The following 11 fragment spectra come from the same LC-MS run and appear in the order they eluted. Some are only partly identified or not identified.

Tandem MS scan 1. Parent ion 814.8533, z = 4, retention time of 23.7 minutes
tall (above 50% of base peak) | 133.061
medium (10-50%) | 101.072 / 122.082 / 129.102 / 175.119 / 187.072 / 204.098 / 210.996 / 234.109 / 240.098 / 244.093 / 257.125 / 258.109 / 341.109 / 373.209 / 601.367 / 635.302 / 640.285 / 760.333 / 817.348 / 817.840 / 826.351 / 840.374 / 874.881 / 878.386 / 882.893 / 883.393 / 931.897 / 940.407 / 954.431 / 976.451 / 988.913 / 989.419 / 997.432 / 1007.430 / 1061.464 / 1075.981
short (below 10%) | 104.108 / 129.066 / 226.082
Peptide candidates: {"QDDLQRHEQEREDLDNQQEGAQDDGTAN as its M+2 isotope": "50%", "something else": "50%"}
Interpreted peaks: 101.07 = a1, 133.06 = y1, 187.07 = y2-NH3, 204.10 = y2, 226.08 = b2-H2O, 240.10 = internal EGA-H2O, 244.09 = b2, 257.13 = internal GAQ, 258.11 = internal EGA, 341.11 = b3-H2O, 640.29 = b10++, 840.37 = b13++, 954.43 = b15++

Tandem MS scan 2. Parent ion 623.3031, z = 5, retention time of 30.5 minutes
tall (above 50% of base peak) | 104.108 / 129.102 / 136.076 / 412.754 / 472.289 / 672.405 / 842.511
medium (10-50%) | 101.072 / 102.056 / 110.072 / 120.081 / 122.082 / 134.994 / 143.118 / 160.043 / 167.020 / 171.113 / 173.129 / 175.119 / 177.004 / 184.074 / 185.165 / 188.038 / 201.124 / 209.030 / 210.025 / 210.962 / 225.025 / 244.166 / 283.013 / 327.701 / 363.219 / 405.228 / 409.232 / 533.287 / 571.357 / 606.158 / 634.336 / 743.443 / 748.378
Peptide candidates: {"QAIHHEIIGDEPTDKSAQETYNTQMVR as its M+1 isotope": "60%", "something else": "40%"}
Interpreted peaks: 101.07 = a1, 102.06 = immonium E, 110.07 = immonium H, 136.08 = immonium Y, 175.12 = y1, 405.23 = y3, 533.29 = y4, 634.34 = y5, 748.38 = y6

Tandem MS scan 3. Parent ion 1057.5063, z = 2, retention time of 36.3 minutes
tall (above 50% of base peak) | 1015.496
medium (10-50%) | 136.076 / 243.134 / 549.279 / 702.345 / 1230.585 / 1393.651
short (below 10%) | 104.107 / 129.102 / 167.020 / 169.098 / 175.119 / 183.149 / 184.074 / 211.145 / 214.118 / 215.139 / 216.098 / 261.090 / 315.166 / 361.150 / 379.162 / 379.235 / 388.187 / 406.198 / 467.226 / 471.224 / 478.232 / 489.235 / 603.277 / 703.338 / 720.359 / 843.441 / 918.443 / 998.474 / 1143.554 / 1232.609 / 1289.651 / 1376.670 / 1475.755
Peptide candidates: {"ELYTNVYSQPPSGQPNYR as its M+1 isotope": "99%"}
Calculated monoisotopic mass: 2111.9912 Da
Cleavages seen: 9 of 17
Interpreted peaks: 136.08 = immonium Y, 175.12 = y1, 214.12 = internal NV, 215.14 = a2, 216.10 = internal TN, 243.13 = b2, 315.17 = internal TNV, 361.15 = internal YTN-H2O, 379.16 = internal YTN, 388.19 = b3-H2O, 406.20 = b3, 467.23 = internal PPSGQ, 478.23 = internal YTNV, 489.24 = b4-H2O, 549.28 = y4, 603.28 = b5-H2O, 702.35 = b6-H2O, 720.36 = b6, 918.44 = y8, 998.47 = y9-NH3, 1015.50 = y9, 1143.55 = y10, 1230.59 = y11, 1393.65 = y12

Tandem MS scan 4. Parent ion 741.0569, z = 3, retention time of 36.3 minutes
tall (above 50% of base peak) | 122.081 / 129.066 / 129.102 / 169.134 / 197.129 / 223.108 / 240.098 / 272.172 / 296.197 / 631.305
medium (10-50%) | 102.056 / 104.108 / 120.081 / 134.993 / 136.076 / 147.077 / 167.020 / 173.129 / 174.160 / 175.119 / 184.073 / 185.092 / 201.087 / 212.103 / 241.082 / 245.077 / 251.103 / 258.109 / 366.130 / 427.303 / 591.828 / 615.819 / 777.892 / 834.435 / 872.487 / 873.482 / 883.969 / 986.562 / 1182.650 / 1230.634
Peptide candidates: {"EQPVVINEEPNVKLPESNGK as its M+1 isotope": "90%"}
Calculated monoisotopic mass: 2219.1434 Da
Cleavages seen: 7 of 19
Protein match: Uncharacterized protein (BOX15_Mlig010688g1, A0A267DVS2)
Interpreted peaks: 102.06 = a1, 129.10 = y1-H2O, 240.10 = b2-H2O, 241.08 = b2-NH3, 258.11 = b2, 296.20 = internal PVV, 591.83 = y11++, 631.31 = y6, 777.89 = y14++, 834.44 = y15++, 872.49 = y8, 883.97 = y16++, 1182.65 = y11

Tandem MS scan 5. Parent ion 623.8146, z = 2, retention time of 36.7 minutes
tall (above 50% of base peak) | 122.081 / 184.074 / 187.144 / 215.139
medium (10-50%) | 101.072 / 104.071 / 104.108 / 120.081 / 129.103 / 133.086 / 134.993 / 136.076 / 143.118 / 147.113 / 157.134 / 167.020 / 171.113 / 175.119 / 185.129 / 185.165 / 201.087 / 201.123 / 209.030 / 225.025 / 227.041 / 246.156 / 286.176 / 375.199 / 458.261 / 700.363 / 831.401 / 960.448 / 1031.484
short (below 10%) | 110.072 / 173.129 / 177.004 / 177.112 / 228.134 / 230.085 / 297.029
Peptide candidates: {"TLAEMPIDEAR as its M+1 isotope": "99%"}
Calculated monoisotopic mass: 1244.6071 Da
Cleavages seen: 7 of 10
Interpreted peaks: 175.12 = y1, 187.14 = a2, 215.14 = b2, 246.16 = y2, 286.18 = b3, 375.20 = y3, 700.36 = y6, 831.40 = y7, 960.45 = y8, 1031.48 = y9

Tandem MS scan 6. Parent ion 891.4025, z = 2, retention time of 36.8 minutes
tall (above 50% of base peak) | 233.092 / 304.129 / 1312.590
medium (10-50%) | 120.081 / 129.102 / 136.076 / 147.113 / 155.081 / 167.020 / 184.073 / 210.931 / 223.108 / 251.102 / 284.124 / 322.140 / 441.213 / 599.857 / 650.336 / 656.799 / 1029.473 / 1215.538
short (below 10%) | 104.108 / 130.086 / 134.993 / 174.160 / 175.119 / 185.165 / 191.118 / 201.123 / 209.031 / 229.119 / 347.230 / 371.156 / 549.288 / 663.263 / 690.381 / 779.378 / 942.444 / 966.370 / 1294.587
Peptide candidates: {"YSAFPGESYETSDTVK as its M+1 isotope": "99%"}
Calculated monoisotopic mass: 1779.7839 Da
Cleavages seen: 11 of 15
Protein match: SH3_10 domain-containing protein (A0A1I8HNL6)
Interpreted peaks: 120.08 = immonium F, 129.10 = y1-H2O, 130.09 = y1-NH3, 136.08 = immonium Y, 147.11 = y1, 155.08 = internal PG, 201.12 = internal TV, 223.11 = a2, 233.09 = b2-H2O, 251.10 = b2, 284.12 = internal PGE, 304.13 = b3-H2O, 322.14 = b3, 347.23 = y3, 371.16 = internal PGES, 549.29 = y5, 650.34 = y6, 656.80 = y12++, 663.26 = internal PGESYE, 779.38 = y7, 942.44 = y8, 1029.47 = y9, 1215.54 = y11, 1294.59 = y12-H2O, 1312.59 = y12

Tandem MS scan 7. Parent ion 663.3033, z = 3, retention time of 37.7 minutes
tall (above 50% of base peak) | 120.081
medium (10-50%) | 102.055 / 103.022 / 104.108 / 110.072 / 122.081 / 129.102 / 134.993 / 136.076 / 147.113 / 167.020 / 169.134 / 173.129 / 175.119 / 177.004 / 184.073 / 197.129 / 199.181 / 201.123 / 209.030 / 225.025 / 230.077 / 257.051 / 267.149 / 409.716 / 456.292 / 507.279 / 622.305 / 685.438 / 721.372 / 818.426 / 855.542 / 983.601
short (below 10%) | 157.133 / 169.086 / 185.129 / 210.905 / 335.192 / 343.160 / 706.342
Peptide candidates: {"FFM(ox)QHDFEAPVDTASTK as its M+1 isotope": "90%"}
Calculated monoisotopic mass: 1985.8829 Da
Cleavages seen: 6 of 16
Protein match: Cytochrome c oxidase subunit (A0A1I8GM94)
Interpreted peaks: 102.06 = immonium E, 110.07 = immonium H, 120.08 = immonium F, 129.10 = y1-H2O, 147.11 = y1, 267.15 = a2, 335.19 = y3, 409.72 = y8++, 507.28 = y5, 622.31 = y6, 721.37 = y7, 818.43 = y8

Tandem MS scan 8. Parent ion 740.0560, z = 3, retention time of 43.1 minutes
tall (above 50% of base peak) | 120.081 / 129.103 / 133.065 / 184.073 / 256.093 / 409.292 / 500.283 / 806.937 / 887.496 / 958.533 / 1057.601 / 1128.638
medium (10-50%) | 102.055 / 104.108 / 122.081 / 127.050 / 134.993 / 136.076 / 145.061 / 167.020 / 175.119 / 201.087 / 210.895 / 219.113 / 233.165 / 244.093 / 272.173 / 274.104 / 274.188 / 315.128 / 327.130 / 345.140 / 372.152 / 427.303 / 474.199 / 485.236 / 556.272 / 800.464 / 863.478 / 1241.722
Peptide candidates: {"GSEAFLGGEQLAVASATKPEVR as its M+1 isotope": "99%"}
Calculated monoisotopic mass: 2216.1437 Da
Cleavages seen: 14 of 21
Interpreted peaks: 102.06 = immonium E, 120.08 = immonium F, 127.05 = b2-H2O, 145.06 = b2, 175.12 = y1, 201.09 = internal EA, 219.11 = internal AF, 244.09 = internal GGE, 256.09 = b3-H2O, 274.10 = b3, 274.19 = y2, 315.13 = internal GEQ, 327.13 = b4-H2O, 345.14 = b4, 372.15 = internal GGEQ, 474.20 = b5-H2O, 500.28 = y4, 800.46 = y7, 806.94 = y16++, 863.48 = y17++, 887.50 = y8, 958.53 = y9, 1057.60 = y10, 1128.64 = y11, 1241.72 = y12

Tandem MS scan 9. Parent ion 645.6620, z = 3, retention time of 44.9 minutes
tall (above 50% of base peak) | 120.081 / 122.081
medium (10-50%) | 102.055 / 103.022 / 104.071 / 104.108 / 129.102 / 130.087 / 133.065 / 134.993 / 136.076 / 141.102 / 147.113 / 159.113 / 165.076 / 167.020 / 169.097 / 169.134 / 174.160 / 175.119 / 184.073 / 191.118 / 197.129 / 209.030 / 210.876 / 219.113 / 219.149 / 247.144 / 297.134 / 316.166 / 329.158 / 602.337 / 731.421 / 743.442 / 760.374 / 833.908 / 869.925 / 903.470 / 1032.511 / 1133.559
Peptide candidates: {"VPAFAESVTEGDIRWEK as its M+1 isotope": "99%"}
Calculated monoisotopic mass: 1932.9581 Da
Cleavages seen: 8 of 16
Interpreted peaks: 102.06 = immonium E, 120.08 = immonium F, 129.10 = y1-H2O, 130.09 = y1-NH3, 147.11 = y1, 169.13 = a2, 197.13 = b2, 316.17 = internal PAF, 731.42 = y5, 760.37 = y13++, 833.91 = y14++, 903.47 = y7, 1032.51 = y8, 1133.56 = y9

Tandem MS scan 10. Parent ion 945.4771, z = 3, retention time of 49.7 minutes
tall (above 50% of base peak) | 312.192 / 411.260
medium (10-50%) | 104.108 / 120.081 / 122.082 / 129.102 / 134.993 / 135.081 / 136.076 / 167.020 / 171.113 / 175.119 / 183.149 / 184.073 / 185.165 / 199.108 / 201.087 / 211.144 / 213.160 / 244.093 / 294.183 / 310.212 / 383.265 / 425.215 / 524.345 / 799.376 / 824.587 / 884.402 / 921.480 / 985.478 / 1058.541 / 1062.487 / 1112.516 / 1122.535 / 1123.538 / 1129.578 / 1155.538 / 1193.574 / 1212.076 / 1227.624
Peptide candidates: {"TPIVLSVDQIGEDSSVAHSVQM(ox)VYSR as its M+1 isotope": "90%"}
Calculated monoisotopic mass: 2832.3964 Da
Cleavages seen: 12 of 25
Interpreted peaks: 136.08 = immonium Y, 171.11 = a2, 175.12 = y1, 183.15 = internal PI-CO, 185.17 = internal IV-CO, 199.11 = b2, 211.14 = internal PI, 213.16 = internal IV, 244.09 = internal DQ, 294.18 = b3-H2O, 310.21 = internal PIV, 312.19 = b3, 383.27 = a4, 411.26 = b4, 425.22 = y3, 524.35 = b5, 799.38 = y6, 884.40 = y16++, 921.48 = y8-CH4SO, 985.48 = y8, 1058.54 = y9-CH4SO, 1062.49 = y19++, 1122.54 = y9, 1123.54 = y21-CH4SO++, 1129.58 = y10-CH4SO, 1155.54 = y21++, 1193.57 = y10, 1212.08 = y22++

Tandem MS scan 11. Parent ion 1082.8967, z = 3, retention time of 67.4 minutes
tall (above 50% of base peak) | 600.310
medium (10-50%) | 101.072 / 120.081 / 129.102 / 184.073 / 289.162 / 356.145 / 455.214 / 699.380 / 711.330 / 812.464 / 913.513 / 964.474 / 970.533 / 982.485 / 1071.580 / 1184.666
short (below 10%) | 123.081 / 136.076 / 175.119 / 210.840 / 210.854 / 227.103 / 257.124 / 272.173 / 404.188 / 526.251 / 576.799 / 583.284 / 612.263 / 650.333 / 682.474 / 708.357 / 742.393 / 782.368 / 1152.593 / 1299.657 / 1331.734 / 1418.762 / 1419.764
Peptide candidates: {"AGQPEEVATVVAFLASDAASFITGTIVPVDGGR as its M+1 isotope": "99%"}
Calculated monoisotopic mass: 3244.6616 Da
Cleavages seen: 19 of 32
Interpreted peaks: 101.07 = a2, 120.08 = immonium F, 175.12 = y1, 227.10 = internal PE, 257.12 = b3, 289.16 = y3, 356.15 = internal PEE, 404.19 = y4, 455.21 = internal PEEV, 526.25 = internal PEEVA, 583.28 = y6-NH3, 600.31 = y6, 612.26 = b6, 699.38 = y7, 711.33 = b7, 782.37 = b8, 812.46 = y8, 913.51 = y9, 964.47 = b10-H2O, 970.53 = y10, 982.49 = b10, 1071.58 = y11, 1152.59 = b12, 1184.67 = y12, 1299.66 = b13, 1331.73 = y13, 1418.76 = y14, 1419.76 = y14 M+1

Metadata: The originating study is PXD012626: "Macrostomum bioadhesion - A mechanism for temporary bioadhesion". Material from Macrostomum lignano was analysed. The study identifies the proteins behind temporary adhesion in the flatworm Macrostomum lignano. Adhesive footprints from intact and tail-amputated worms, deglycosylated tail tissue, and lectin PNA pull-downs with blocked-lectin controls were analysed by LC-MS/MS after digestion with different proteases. Conditions of this sample: strain: DV1. Enzyme: trypsin. Peptides were fragmented with HCD and the spectra were recorded on Q Exactive.